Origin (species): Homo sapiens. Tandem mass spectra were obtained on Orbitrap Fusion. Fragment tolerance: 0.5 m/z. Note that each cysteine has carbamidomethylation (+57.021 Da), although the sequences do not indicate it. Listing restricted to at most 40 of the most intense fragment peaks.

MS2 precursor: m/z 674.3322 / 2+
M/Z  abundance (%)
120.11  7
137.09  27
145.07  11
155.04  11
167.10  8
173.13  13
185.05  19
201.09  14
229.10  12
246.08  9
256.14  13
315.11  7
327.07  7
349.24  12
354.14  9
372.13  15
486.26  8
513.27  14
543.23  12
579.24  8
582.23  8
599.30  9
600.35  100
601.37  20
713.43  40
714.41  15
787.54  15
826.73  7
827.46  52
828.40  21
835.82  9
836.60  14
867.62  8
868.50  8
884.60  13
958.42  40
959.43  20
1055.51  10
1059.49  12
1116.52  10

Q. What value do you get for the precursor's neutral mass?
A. 1346.650 Da [(m/z − 1.00728) × 2].

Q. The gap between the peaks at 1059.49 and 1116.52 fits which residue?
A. They sit 57.03 apart, and that matches glycine (G) (residue mass 57.02).

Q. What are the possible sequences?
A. SGSGTMNLGGSLTR(+10)
Conf.: very high
Other contenders: nothing close

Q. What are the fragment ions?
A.
mz,ion
145.07,b2+
167.10,y1-H2O+
185.05,y1+
372.13,b5-H2O+
486.26,y4+
543.23,y5+
582.23,y6-H2O+
600.35,y6+
601.37,y6+ iso1
713.43,y7+
714.41,y7+ iso1
827.46,y8+
828.40,y8+ iso1
958.42,y9+
959.43,y9+ iso1
1059.49,y10+
1116.52,y11+

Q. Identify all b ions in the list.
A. b2.